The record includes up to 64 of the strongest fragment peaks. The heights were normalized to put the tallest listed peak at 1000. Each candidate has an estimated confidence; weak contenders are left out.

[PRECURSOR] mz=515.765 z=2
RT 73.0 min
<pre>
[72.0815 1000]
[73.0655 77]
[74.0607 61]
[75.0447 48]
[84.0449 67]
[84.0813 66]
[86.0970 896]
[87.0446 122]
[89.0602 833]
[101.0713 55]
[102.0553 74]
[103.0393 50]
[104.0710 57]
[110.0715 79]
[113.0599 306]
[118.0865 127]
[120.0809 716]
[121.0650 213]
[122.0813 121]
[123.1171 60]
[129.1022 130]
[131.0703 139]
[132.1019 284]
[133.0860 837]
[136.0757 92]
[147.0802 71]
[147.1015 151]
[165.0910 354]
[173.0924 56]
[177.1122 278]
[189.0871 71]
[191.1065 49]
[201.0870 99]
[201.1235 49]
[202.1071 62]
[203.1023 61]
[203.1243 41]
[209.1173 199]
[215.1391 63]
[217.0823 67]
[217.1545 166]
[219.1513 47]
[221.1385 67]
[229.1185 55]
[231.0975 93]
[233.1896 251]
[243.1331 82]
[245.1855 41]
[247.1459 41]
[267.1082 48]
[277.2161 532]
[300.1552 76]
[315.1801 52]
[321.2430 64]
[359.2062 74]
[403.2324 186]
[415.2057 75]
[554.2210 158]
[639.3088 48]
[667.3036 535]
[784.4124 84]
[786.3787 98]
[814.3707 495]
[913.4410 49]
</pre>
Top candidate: HESAEIFVV
Assignment confidence: secure, 98%
PTMs: none
Backbone bonds with an ion: 5 of 8
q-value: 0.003
Protein: pre-rRNA 2'-O-ribose RNA methyltransferase FTSJ3 (FTSJ3, Q8IY81)
Position in protein: 188-196
Organism: Homo sapiens
Peak labels:
72.0815,immonium V
84.0449,immonium E-H2O
86.0970,immonium L/I
102.0553,immonium E
110.0715,immonium H
118.0865,y1
120.0809,immonium F
217.1545,y2
267.1082,b2
554.2210,b5
639.3088,a6
667.3036,b6
786.3787,a7
814.3707,b7
913.4410,b8

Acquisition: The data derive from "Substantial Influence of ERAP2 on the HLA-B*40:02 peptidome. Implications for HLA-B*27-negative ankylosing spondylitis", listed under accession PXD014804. This sample is of Homo sapiens origin. Sample conditions: strain: HMy2.C1R transfected with HLA-B*40:02; material: B lymphoblastoid cells; extract: HLA class I-bound peptides (W6/32 immunoaffinity, acid elution). These peptides were analyzed without prior protease digestion. Data were collected with HCD fragmentation on Q Exactive.